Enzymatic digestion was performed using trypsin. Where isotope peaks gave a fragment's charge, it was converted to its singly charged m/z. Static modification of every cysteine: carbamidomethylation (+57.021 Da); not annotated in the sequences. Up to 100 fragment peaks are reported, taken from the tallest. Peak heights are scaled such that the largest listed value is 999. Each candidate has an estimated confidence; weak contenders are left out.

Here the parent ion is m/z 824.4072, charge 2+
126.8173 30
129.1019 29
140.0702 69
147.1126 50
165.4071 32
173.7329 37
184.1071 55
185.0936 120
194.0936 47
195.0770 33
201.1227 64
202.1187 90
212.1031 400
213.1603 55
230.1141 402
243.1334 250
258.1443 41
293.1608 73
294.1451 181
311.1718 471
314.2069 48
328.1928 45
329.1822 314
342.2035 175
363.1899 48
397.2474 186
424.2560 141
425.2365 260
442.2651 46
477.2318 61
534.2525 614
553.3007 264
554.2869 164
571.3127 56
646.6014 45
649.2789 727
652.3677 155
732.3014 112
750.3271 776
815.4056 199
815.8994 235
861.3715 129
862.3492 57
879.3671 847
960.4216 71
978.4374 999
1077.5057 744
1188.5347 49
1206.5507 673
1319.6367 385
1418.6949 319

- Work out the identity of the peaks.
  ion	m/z
y1	147.1126
y3	363.1899
y4	477.2318
y5	534.2525
y6	649.2789
y7	750.3271
y8	879.3671
y9	978.4374
y10	1077.5057
y11	1206.5507
y12	1319.6367
y13	1418.6949
b2	230.1141
b3	329.1822
b4	442.2651
b5	571.3127
y1-H2O	129.1019
y2-H2O	258.1443
y8-NH3	862.3492
y9-H2O	960.4216
y11-H2O	1188.5347
b2-H2O	212.1031
b3-H2O	311.1718
b4-H2O	424.2560
b4-NH3	425.2365
b5-H2O	553.3007
b5-NH3	554.2869
b6-H2O	652.3677
a2	202.1187
precursor-H2O 2+	815.4056
precursor-NH3 2+	815.8994
int TV	201.1227
int VL	213.1603
int LE	243.1334
int TVL	314.2069
int VLE	342.2035

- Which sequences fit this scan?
  QTVLEVVETN(deam)GNSEK
ID confidence: almost certain

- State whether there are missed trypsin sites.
  Zero.

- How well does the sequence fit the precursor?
  Expected m/z 824.4072; deviation 0.0 ppm.